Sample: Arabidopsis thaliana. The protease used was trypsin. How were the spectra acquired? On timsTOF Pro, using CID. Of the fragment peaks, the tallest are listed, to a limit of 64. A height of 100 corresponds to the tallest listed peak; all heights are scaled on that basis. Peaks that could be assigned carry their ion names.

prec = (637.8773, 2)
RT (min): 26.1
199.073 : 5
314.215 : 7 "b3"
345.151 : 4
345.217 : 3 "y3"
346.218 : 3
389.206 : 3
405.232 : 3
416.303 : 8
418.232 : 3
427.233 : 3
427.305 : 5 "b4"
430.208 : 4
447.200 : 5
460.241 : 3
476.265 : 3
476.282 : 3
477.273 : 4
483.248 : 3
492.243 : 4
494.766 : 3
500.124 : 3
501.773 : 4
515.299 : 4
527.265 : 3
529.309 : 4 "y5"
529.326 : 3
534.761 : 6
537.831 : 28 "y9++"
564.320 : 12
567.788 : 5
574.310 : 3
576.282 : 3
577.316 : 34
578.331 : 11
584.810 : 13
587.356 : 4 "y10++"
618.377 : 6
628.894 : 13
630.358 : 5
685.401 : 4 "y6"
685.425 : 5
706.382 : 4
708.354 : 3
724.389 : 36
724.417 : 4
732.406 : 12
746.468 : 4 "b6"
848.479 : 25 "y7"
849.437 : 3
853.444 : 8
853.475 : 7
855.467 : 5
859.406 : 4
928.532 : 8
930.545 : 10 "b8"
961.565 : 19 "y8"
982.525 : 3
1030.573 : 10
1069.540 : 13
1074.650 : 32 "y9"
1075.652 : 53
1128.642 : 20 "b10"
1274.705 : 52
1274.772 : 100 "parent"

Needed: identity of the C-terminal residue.
Residue: lysine (K).

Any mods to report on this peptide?
No, none.

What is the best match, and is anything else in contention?
TVILYRPSPTK (prob. 0.99)

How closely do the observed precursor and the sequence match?
Calc. m/z 637.8770, error +0.5 ppm.

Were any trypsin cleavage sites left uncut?
None.